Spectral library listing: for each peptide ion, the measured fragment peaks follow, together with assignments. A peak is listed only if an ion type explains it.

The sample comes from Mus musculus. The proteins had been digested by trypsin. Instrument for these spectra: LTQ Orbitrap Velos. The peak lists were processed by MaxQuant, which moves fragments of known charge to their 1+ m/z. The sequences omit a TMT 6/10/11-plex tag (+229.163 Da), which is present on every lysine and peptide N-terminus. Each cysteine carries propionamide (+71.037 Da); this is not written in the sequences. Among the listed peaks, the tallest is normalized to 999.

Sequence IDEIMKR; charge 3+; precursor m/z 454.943
102.054 24 imm. E
104.052 18 imm. M
175.118 83 y1
230.170 75 whole tag
343.251 12 b1
458.280 90 b2
510.787 29 y6^2
515.346 28 y2-NH3
587.322 100 b3
646.389 39 y3-NH3
700.407 22 b4
776.499 62 y4
905.539 68 y5
1160.712 16 a6
1188.695 36 b6
1362.805 999 parent
How sure: high, 98%

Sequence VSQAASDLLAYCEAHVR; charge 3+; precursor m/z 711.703
110.072 28 imm. H
136.076 157 imm. Y
175.119 83 y1
203.067 25 internal SD
230.171 40 whole tag
274.188 65 y2
329.240 44 b1
393.189 70 y6^2
411.247 55 y3
482.286 114 y4
510.240 82 y8^2
544.331 183 b3
611.329 139 y5
615.368 312 b4
686.404 272 b5
773.434 35 b6
785.375 476 y6
870.453 50 b7-H2O
888.465 999 b7
948.441 714 y7
1001.552 562 b8
1019.477 959 y8
1114.628 73 b9
1132.559 301 y9
1185.662 97 b10
1245.636 31 y10
How sure: high, 99%